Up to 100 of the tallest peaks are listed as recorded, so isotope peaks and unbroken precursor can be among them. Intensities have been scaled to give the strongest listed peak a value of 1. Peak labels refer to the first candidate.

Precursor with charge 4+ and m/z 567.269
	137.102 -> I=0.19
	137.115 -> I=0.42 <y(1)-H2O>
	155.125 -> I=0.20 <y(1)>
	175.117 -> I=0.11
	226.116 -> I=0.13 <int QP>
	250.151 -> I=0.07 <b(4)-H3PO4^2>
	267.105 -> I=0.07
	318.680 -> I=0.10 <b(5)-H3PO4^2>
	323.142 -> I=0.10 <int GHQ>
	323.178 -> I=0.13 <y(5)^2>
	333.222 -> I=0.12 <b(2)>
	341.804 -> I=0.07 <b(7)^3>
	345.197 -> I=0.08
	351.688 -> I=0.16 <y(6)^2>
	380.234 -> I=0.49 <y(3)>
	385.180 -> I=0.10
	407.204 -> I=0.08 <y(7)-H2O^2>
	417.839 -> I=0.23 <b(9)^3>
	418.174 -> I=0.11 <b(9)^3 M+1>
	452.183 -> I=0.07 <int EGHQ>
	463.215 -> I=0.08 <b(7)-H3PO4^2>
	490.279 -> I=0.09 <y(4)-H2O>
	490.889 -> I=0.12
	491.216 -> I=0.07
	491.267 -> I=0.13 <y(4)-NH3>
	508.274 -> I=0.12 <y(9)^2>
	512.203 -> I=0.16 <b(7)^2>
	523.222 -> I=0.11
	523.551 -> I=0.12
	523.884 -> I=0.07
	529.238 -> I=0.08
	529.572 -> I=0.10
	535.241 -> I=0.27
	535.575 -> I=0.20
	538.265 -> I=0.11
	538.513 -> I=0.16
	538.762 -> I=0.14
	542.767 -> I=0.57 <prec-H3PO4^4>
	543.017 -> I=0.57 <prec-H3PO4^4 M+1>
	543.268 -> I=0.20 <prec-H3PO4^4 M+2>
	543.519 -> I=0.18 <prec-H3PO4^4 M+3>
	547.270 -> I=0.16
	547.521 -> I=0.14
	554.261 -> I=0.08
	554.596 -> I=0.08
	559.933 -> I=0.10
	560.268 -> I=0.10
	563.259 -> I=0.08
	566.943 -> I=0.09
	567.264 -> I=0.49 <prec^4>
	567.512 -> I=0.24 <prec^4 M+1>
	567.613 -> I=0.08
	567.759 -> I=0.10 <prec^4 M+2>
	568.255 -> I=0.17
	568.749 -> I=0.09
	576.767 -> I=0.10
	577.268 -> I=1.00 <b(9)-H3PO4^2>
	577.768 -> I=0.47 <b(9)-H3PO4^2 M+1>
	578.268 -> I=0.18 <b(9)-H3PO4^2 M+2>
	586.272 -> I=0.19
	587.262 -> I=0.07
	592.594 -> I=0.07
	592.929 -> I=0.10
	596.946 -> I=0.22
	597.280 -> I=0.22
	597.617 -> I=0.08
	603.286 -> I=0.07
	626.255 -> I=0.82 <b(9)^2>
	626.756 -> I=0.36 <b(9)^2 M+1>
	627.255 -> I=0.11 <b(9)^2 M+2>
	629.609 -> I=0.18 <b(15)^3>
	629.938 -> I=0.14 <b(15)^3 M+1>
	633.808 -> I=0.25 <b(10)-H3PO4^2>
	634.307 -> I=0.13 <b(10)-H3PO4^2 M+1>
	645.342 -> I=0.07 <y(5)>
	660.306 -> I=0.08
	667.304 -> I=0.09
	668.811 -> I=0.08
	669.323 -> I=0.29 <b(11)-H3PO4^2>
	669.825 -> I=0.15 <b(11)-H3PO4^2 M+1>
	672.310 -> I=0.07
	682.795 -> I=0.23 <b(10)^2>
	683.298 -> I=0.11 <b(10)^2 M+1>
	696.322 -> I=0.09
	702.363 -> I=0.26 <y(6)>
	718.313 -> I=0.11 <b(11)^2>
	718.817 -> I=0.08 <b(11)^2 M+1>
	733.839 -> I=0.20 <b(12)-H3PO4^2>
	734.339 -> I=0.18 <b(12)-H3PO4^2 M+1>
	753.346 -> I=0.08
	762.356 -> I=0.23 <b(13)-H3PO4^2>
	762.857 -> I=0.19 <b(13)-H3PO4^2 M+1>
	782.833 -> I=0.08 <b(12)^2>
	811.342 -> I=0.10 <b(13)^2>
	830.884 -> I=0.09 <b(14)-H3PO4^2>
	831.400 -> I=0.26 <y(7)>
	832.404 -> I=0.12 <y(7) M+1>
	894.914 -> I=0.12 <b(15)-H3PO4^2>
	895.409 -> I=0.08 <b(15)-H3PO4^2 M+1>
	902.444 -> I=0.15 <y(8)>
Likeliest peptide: R(+10.01)R(+10.01)PS(+79.97)HC(+57.02)ELDLAEGHQPQK(+8.01)
ID confidence: firm
Molecular formula: C71[13C]18H145N22[15N]10O32PS; Monoisotopic mass: 2265.0468 Da; Matched intensity: 71%; Backbone bonds with an ion: 9 of 17; Protein match: Protein lyl-1 (LYL1, P12980); Organism: Homo sapiens; Neutral mass: 2265.047 Da

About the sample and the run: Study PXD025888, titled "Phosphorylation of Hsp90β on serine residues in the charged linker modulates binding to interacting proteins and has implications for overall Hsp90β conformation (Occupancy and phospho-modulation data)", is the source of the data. Species sampled: Homo sapiens. Instrument of acquisition: Orbitrap Fusion.